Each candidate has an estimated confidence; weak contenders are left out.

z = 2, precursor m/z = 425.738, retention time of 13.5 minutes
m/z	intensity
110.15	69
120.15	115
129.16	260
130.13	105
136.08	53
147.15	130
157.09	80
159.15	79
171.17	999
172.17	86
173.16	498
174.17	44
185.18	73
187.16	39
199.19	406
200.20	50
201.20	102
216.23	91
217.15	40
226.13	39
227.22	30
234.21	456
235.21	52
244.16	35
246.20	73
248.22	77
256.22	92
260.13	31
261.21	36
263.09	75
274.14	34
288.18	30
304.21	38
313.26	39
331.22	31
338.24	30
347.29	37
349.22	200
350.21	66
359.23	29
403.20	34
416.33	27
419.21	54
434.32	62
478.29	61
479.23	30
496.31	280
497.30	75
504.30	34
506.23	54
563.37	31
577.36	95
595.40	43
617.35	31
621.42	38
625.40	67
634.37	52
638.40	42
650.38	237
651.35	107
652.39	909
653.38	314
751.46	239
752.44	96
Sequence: VVGVFDSK
P(correct): 0.99
Elemental formula: C39H63N9O12; Calculated monoisotopic mass: 849.4596 Da; Matched intensity: 64%; Cleavages seen: 7 of 7; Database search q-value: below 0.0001; Source protein: Homoserine dehydrogenase (Nmar_0696, A9A4A3); Taxon: Nitrosopumilus maritimus; Neutral mass: 849.461 Da
Marked peaks: 120.15 is immonium F, 129.16 is y1-H2O, 147.15 is y1, 171.17 is a2, 199.19 is b2, 216.23 is y2-H2O, 234.21 is y2, 256.22 is b3, 331.22 is y3-H2O, 349.22 is y3, 350.21 is y3 isotope, 478.29 is y4-H2O, 496.31 is y4, 497.30 is y4 isotope, 577.36 is y5-H2O, 595.40 is y5, 617.35 is b6, 634.37 is y6-H2O, 652.39 is y6, 653.38 is y6 isotope, 751.46 is y7, 752.44 is y7 isotope

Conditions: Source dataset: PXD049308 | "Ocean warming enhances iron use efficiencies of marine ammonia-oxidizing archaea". The biological material was derived from Nitrosopumilus maritimus SCM1. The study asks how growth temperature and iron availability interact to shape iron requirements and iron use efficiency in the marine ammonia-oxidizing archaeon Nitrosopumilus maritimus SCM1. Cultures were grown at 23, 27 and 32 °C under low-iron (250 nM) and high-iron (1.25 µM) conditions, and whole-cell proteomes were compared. Recorded for this sample: strain: SCM1; material: whole cells; medium: trace metal clean medium with 1 mM ammonia. Proteins were cut into peptides with trypsin. The mass spectrometer was Orbitrap Fusion. Fragment tolerance: 0.5 m/z.